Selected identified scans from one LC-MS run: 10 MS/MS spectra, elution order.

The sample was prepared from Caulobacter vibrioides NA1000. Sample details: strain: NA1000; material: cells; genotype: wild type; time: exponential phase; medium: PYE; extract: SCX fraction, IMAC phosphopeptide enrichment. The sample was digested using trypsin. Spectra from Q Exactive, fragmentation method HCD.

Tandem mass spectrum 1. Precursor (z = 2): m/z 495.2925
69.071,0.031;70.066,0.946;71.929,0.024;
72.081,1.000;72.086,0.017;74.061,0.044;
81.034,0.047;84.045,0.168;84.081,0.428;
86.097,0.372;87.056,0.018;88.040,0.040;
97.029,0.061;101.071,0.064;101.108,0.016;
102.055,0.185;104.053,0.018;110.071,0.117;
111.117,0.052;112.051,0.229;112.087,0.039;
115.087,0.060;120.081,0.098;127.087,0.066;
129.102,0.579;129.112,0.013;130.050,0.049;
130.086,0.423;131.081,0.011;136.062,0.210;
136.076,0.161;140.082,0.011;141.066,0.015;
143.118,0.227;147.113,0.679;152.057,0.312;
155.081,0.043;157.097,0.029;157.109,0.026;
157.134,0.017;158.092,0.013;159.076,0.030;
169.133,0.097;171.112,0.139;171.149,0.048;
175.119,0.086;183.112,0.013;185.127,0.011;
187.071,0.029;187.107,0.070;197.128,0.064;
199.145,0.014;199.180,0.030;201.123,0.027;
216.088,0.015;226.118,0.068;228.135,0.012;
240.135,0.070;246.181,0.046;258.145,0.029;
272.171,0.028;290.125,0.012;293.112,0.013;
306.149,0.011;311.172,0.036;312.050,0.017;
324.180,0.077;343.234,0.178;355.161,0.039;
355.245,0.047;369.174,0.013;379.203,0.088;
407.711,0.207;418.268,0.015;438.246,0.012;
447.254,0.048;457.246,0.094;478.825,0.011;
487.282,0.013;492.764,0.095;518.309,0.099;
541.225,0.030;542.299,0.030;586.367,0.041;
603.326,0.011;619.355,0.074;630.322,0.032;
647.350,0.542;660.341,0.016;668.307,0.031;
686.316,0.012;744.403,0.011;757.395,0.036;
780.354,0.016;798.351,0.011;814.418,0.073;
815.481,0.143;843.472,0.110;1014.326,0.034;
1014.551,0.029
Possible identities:
  RVVYEPVK 0.95
Precursor mass error: -0.1 ppm
Bonds covered: 5 of 7
Taxon: Caulobacter vibrioides
Observed mass: 988.570 Da
Ions assigned: y1 +K 147.113 | y2 +V 246.181 | y3 +P 343.234 | b3 +RVV 355.245 | b4 +Y 518.309 | b5 +E 647.350 | b5 2+ 324.180 | b6 +P 744.403 | b7 +V 843.472 | y1-H2O 129.102 | y1-NH3 130.086 | b5-NH3 630.322 | a1 129.112 | a5 619.355 | a7 815.481 | int PV-CO 169.133 | int VV-CO 171.149 | int PV 197.128 | int VV 199.145 | int YE 293.112 | imm(P) 70.066 | imm(V) 72.081 | imm(E-H2O) 84.045 | imm(K-NH3) 84.081 | imm(K) 101.108 | imm(E) 102.055 | imm(R-NH3) 112.087 | imm(Y) 136.076

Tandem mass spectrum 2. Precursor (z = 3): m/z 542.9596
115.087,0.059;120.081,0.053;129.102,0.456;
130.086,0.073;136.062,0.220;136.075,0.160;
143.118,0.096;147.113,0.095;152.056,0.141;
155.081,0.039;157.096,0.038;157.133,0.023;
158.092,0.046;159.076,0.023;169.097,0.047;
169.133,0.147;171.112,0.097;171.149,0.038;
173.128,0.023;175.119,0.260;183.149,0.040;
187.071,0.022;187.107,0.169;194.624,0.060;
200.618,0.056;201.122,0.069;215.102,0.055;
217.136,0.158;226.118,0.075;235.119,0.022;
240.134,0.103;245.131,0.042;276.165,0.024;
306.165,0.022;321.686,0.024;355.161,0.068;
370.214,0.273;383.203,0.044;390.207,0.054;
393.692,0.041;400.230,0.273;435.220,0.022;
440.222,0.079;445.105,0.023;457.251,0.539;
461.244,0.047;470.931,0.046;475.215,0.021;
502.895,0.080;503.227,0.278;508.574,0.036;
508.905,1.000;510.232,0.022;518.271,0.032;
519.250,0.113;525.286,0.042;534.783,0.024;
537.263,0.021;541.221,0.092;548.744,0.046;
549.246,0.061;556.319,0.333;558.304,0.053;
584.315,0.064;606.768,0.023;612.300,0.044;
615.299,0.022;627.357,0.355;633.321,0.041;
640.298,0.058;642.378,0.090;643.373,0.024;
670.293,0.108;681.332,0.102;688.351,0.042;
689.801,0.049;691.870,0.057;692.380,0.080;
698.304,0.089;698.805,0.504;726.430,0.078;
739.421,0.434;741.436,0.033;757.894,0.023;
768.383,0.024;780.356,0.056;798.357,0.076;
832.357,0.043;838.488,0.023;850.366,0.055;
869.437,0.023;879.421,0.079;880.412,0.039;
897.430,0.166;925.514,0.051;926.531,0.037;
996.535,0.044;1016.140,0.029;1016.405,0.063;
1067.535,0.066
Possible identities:
  IMEGTVASVPPQGGRK 0.90
Precursor mass error: +0.6 ppm
Bonds covered: 7 of 15
Taxon: Caulobacter vibrioides
Observed mass: 1625.857 Da
Ions assigned: y1 +K 147.113 | y6 642.378 | y6 2+ 321.686 | y7 +P 739.421 | y7 2+ 370.214 | y8 +V 838.488 | y9 +S 925.514 | y13 2+ 627.357 | y14 2+ +E 691.870 | b2 +IM 245.131 | y1-H2O 129.102 | y1-NH3 130.086 | y4-NH3 400.230 | y4-NH3 2+ 200.618 | a2 217.136
Probable co-eluting peptide: EKPQEGEVVAVGPGAR (3+, m/z 541.62): y1 175.119 | y5 457.251 | y6 556.319 | b5 612.300 | b7 798.357 | b8 897.430 | b10 1067.535

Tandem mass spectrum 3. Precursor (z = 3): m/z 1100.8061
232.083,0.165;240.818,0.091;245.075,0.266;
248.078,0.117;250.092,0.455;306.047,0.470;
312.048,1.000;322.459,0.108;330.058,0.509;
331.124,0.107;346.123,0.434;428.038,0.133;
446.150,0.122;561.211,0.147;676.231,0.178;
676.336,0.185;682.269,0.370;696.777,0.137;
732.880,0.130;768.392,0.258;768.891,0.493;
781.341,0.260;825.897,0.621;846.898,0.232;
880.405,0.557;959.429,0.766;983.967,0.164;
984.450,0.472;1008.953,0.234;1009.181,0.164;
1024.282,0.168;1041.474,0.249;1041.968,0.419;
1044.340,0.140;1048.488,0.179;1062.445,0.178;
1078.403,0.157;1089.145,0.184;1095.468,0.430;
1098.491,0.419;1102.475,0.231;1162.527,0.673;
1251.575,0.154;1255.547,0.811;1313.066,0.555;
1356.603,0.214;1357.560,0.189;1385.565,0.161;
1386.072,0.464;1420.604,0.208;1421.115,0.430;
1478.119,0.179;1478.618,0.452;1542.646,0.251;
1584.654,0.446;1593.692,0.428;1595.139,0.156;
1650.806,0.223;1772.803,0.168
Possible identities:
  TAQDEHVVSVERLADSGGDDNQGEDSGADETP 0.99
Precursor mass error: +0.9 ppm
Bonds covered: 17 of 31
Taxon: Caulobacter vibrioides
Observed mass: 3299.396 Da
Ions assigned: b6 682.269 | b7 +V 781.341 | b8 +V 880.405 | b12 2+ 676.336 | b13 2+ +L 732.880 | b14 2+ +A 768.392 | b15 +D 1650.806 | b15 2+ 825.897 | b19 2+ 983.967 | b20 2+ +D 1041.474 | b21 2+ +N 1098.491 | b22 2+ +Q 1162.527 | b24 2+ +GE 1255.547 | b25 2+ +D 1313.066 | b26 2+ +S 1356.603 | b28 2+ +GA 1420.604 | b29 2+ +D 1478.119 | b30 2+ +E 1542.646 | b10-H2O 1048.488 | b31-NH3 2+ 1584.654 | int ADSG 331.124 | int DET 346.123 | b20 2+ iso1 1041.968 | b28 2+ iso1 1421.115 | b29 2+ iso1 1478.618

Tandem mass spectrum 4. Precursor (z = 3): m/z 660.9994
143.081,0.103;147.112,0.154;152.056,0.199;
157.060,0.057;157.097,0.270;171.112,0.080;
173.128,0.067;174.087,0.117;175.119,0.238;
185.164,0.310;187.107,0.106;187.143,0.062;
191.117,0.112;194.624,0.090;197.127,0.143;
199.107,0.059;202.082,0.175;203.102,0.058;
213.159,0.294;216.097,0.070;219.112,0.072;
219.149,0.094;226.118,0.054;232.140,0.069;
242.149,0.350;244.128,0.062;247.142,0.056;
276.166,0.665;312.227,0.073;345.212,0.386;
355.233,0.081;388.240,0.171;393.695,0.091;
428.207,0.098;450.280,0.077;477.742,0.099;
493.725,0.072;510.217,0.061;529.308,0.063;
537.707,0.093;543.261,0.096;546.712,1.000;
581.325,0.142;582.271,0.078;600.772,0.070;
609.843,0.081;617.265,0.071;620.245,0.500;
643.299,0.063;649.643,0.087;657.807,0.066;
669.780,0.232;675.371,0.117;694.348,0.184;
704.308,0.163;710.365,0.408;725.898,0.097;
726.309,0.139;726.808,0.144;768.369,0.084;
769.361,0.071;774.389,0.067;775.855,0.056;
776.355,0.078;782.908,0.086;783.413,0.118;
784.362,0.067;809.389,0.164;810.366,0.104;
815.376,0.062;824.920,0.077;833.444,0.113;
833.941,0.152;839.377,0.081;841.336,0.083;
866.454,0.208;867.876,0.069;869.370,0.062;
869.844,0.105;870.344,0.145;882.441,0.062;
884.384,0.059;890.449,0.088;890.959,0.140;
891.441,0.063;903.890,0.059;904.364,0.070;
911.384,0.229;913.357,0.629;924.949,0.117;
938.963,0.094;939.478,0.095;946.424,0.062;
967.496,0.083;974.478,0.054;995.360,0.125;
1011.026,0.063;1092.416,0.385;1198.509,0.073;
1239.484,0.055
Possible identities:
  NSNTNTMFDIVRKDPTK 0.90
Precursor mass error: +1.5 ppm
Bonds covered: 6 of 16
Taxon: Caulobacter vibrioides
Observed mass: 1979.976 Da
Ions assigned: y1 +K 147.112 | y3 +PT 345.212 | y10 2+ 609.843 | y11 2+ +M 675.371 | y13 2+ +NT 782.908 | y15 2+ +NT 890.449 | b2 +NS 202.082 | y13-NH3 2+ 774.389 | y14-NH3 2+ 824.920 | b14-NH3 2+ 810.366 | a2 174.087 | y13 2+ iso1 783.413 | y15 2+ iso1 890.959

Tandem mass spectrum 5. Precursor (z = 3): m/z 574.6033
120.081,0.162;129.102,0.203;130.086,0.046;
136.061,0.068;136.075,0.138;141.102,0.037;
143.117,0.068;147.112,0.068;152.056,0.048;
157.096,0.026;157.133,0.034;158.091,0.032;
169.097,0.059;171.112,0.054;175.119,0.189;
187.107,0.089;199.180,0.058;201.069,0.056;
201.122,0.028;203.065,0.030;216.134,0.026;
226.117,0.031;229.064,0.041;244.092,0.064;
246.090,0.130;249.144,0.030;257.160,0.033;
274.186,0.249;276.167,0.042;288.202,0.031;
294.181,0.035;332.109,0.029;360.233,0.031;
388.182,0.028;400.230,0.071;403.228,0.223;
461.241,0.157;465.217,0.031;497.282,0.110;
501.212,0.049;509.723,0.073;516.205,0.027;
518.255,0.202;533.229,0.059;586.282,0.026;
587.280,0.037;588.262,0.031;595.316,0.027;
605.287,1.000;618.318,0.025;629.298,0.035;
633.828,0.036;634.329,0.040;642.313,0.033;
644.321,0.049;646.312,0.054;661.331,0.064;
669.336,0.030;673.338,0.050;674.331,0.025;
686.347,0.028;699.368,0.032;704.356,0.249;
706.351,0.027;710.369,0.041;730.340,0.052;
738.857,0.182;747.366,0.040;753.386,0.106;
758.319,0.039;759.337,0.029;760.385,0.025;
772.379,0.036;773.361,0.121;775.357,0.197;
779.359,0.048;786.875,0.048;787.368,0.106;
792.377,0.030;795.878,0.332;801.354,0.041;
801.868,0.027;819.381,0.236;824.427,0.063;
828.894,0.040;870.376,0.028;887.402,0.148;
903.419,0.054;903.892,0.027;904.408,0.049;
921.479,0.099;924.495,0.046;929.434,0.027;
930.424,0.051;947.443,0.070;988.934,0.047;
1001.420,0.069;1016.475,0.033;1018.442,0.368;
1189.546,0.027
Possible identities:
  MNMRLEQDVSDEVR 0.99
Precursor mass error: +0.5 ppm
Bonds covered: 13 of 13
Taxon: Caulobacter vibrioides
Observed mass: 1720.788 Da
Ions assigned: y1 +R 175.119 | y2 +V 274.186 | y3 +E 403.228 | y4 +D 518.255 | y5 +S 605.287 | y6 +V 704.356 | y7 +D 819.381 | y8 +Q 947.443 | y11 2+ +RLE 673.338 | y12 2+ +M 738.857 | y13 2+ +N 795.878 | b2 +MN 246.090 | b4 +MR 533.229 | b5 +L 646.312 | b6 +E 775.357 | b6 2+ 388.182 | b7 +Q 903.419 | b8 +D 1018.442 | b8 2+ 509.723 | y1-NH3 158.091 | y2-NH3 257.160 | y5-H2O 587.280 | y5-NH3 588.262 | y6-H2O 686.347 | y8-H2O 929.434 | y8-H2O 2+ 465.217 | y10-H2O 2+ 586.282 | y12-NH3 2+ 730.340 | y13-H2O 2+ 786.875 | y13-NH3 2+ 787.368 | b2-NH3 229.064 | b4-NH3 516.205 | b8-NH3 1001.420 | b8-NH3 2+ 501.212 | a5 618.318 | a6 747.366 | int VS-H2O 169.097 | int VS 187.107 | int SD 203.065 | int QD 244.092 | int SDE 332.109
Probable co-eluting peptide: LIPAGTGSYLR (2+, m/z 574.33): y2 288.202 | y5 595.316 | y7 753.386 | y8 824.427 | y9 921.479

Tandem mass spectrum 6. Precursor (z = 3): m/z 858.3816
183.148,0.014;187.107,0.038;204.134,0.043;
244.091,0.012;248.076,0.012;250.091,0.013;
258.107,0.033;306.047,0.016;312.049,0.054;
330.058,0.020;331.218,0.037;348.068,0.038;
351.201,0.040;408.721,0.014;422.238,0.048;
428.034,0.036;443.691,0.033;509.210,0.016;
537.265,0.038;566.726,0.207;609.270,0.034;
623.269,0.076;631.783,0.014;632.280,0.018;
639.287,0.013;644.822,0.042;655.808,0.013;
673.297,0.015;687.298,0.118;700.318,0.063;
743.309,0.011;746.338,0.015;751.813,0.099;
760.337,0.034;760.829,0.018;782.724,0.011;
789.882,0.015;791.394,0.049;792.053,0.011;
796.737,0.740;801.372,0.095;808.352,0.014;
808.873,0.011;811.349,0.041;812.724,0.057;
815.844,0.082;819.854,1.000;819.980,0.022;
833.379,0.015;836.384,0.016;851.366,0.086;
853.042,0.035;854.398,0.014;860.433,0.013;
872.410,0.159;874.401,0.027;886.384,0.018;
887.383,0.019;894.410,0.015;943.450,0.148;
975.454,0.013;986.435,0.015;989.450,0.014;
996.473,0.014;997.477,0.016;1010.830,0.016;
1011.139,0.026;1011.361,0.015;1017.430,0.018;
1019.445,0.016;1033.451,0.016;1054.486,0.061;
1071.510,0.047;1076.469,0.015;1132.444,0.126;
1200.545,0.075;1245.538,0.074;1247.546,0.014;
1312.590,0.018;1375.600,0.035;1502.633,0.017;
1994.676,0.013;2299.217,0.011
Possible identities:
  AGDYHRGEMDIQEQAATYDAFGK 0.99
Precursor mass error: -2.3 ppm
Bonds covered: 15 of 22
Taxon: Caulobacter vibrioides
Observed mass: 2572.123 Da
Ions assigned: y2 +GK 204.134 | y3 +F 351.201 | y4 +A 422.238 | y5 +D 537.265 | y7 +TY 801.372 | y8 +A 872.410 | y9 +A 943.450 | y10 +Q 1071.510 | y11 +E 1200.545 | b3 +AGD 244.091 | b6 +YHR 700.318 | b8 +GE 886.384 | b8 2+ 443.691 | b9 +M 1017.430 | b9 2+ 509.210 | b10 +D 1132.444 | b10 2+ 566.726 | b11 +I 1245.538 | b11 2+ 623.269 | b12 2+ +Q 687.298 | b13 +E 1502.633 | b13 2+ 751.813 | b14 2+ +Q 815.844 | b15 2+ +A 851.366 | b19 2+ 1076.469 | y2-NH3 187.107 | y8-H2O 854.398 | y10-NH3 1054.486 | y12-H2O 2+ 655.808 | b13-NH3 2+ 743.309 | b8 iso1 887.383

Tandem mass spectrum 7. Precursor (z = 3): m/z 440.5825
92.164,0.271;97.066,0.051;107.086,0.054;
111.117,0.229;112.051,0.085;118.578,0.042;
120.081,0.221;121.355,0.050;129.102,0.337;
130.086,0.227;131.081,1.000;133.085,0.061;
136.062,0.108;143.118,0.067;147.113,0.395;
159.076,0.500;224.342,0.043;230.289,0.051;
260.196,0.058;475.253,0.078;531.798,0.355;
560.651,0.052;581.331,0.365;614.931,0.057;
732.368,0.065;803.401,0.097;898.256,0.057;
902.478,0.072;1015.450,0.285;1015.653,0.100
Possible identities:
  SAVLDRFAEALK 0.90
Precursor mass error: +0.9 ppm
Bonds covered: 5 of 11
Taxon: Caulobacter vibrioides
Observed mass: 1318.726 Da
Ions assigned: y1 +K 147.113 | y2 +L 260.196 | y8 2+ 475.253 | y9 2+ +L 531.798 | y10 2+ +V 581.331 | b2 +SA 159.076 | y1-H2O 129.102 | y1-NH3 130.086 | a2 131.081 | imm(F) 120.081

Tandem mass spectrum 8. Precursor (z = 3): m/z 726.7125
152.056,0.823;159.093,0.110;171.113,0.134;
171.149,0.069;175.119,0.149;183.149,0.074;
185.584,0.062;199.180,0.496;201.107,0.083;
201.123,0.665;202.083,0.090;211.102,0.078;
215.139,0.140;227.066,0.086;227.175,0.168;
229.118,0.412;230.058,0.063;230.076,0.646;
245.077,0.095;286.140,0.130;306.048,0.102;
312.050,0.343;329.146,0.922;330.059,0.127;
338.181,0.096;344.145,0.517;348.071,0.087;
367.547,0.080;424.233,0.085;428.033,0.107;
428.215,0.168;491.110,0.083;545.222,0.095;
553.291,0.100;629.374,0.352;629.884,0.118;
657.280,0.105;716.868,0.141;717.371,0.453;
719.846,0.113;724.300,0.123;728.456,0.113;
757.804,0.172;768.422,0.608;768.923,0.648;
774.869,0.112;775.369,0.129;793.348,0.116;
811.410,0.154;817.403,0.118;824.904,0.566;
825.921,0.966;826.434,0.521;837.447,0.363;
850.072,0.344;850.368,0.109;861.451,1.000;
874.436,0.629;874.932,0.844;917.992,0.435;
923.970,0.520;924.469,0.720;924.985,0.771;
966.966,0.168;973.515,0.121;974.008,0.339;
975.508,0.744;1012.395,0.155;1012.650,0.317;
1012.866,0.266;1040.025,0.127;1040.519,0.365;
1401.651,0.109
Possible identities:
  VEDLADYDAIIVGAPTRFGR 0.90
Precursor mass error: +1.8 ppm
Bonds covered: 7 of 19
Taxon: Caulobacter vibrioides
Observed mass: 2177.116 Da
Ions assigned: y1 +R 175.119 | y12 2+ 629.374 | y14 2+ +YD 768.422 | y16 2+ +AD 861.451 | y17 2+ +L 917.992 | y18 2+ +D 975.508 | y19 2+ +E 1040.025 | b2 +VE 229.118 | b3 +D 344.145 | a2 201.123 | y14 2+ iso1 768.923

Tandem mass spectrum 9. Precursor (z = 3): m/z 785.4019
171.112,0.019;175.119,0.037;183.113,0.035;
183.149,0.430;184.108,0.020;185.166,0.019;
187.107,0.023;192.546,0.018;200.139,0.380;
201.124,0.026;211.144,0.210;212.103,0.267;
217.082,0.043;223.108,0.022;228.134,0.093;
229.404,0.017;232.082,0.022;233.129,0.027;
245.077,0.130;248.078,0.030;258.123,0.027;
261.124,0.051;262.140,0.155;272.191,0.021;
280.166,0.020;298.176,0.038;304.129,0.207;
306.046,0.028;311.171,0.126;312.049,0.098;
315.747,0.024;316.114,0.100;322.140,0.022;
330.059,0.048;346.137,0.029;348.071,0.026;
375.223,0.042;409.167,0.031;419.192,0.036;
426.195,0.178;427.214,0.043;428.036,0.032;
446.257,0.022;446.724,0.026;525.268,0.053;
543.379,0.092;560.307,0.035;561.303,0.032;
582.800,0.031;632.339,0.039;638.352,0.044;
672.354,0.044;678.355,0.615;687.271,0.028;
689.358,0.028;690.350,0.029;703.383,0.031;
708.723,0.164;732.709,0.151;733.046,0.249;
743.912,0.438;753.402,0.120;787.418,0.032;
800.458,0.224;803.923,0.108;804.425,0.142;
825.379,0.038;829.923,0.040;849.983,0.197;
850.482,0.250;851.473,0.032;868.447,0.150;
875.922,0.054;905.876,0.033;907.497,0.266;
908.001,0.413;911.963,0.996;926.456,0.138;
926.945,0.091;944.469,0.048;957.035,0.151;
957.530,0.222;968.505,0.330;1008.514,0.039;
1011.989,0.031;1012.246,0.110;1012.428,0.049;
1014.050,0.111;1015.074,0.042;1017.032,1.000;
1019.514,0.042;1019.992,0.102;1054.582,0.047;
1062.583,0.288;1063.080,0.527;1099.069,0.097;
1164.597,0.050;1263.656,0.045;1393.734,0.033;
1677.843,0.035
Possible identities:
  ASYPISETLEVYGRVENALDK 0.99
Precursor mass error: +1.6 ppm
Bonds covered: 13 of 20
Taxon: Caulobacter vibrioides
Observed mass: 2353.184 Da
Ions assigned: y2 +DK 262.140 | y3 +L 375.223 | y4 +A 446.257 | y5 +N 560.307 | y10 1164.597 | y10 2+ 582.800 | y11 +V 1263.656 | y11 2+ 632.339 | y13 2+ +LE 753.402 | y14 2+ +T 803.923 | y15 2+ +E 868.447 | y16 2+ +S 911.963 | y17 2+ +I 968.505 | y18 2+ +P 1017.032 | y18 3+ 678.355 | y19 3+ +Y 732.709 | b3 +ASY 322.140 | b4 +P 419.192 | y18-NH3 2+ 1008.514 | b3-H2O 304.129 | b9-H2O 944.469 | int PIS-H2O 280.166 | int PIS 298.176 | y19 3+ iso1 733.046 | y14 2+ iso1 804.425

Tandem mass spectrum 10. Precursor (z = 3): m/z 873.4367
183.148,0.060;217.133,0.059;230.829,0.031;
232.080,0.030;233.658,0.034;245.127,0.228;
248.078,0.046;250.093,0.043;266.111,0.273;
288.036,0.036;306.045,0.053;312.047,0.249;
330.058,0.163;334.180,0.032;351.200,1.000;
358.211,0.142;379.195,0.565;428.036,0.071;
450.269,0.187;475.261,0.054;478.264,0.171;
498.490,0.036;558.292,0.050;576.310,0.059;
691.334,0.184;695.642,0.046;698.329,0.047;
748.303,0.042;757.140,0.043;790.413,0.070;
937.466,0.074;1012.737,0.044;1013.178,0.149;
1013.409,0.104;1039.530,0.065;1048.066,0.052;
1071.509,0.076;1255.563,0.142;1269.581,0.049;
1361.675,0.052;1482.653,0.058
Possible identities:
  [-17.0265]-QGPIVPFIAETGGLNGM[+15.9949]FVDTTAQR 0.90
Precursor mass error: +1.4 ppm
Bonds covered: 9 of 24
Taxon: Caulobacter vibrioides
Observed mass: 2617.288 Da
Ions assigned: y4 475.261 | y5 +T 576.310 | y6 +D 691.334 | y7 +V 790.413 | y8 +F 937.466 | y11 +NGM[+15.9949] 1255.563 | b3 +[-17.0265]-QGP 266.111 | b4 +I 379.195 | b5 +V 478.264 | y13-CH4SO 1361.675 | b6-NH3 558.292 | a4 351.200 | a5 450.269 | int PFI 358.211